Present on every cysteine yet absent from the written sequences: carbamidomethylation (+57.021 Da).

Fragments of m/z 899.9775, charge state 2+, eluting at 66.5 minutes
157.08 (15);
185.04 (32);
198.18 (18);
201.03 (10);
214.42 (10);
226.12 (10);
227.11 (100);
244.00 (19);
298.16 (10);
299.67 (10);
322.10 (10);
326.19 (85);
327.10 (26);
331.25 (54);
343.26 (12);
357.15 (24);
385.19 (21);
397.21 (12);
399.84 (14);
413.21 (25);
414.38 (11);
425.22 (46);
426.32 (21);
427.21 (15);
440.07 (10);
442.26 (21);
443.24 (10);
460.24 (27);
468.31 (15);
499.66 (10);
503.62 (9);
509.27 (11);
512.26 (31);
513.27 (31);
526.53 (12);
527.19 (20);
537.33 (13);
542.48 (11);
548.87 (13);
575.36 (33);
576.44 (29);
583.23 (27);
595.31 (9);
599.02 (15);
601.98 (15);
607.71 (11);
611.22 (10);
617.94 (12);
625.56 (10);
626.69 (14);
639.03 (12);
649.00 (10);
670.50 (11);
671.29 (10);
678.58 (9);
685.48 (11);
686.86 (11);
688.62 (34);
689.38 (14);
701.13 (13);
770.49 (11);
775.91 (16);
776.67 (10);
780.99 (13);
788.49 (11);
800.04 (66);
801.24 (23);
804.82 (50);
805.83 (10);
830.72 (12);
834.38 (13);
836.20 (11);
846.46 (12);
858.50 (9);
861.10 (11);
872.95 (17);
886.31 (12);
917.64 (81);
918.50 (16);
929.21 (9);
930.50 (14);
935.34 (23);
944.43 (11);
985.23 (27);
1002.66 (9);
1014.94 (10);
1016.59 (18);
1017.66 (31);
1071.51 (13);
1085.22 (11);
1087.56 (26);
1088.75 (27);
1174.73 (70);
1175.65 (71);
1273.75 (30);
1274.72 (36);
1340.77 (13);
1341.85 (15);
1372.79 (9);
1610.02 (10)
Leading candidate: ISPEVVSAVTQIDEPSK (high, 95%)
PTMs: none | Formula: C78H131N19O29 | Mass error: +2.5 ppm | Matched intensity: 25% | Bonds covered: 12 of 16 | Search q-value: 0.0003 | Organism: Methylorubrum extorquens | Precursor neutral mass: 1797.940 Da | Residues whose order the peaks leave open: I1-S2, T10-Q11, P15-K17
Peak identities: b2 = 201.03; b3 = 298.16; y3 = 331.25; y4 = 460.24; b5 = 526.53; y5 = 575.36; b6 = 625.56; y6 = 688.62; y15++ = 800.04; y8 = 917.64; y8 M+1 = 918.50; y9 = 1016.59; y10 = 1087.56; y11 = 1174.73; y12 = 1273.75; y13 = 1372.79

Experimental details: Species of origin: Methylorubrum extorquens PA1. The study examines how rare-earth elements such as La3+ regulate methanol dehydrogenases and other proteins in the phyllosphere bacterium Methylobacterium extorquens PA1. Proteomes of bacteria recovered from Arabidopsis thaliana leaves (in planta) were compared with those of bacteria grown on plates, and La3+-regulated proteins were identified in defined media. Sample conditions: strain: PA1; material: bacterial cells. The enzyme used for digestion was trypsin. For these measurements the instrument was Orbitrap Fusion and fragmentation was done by HCD. Fragment masses are of low resolution, good to about 0.5 m/z.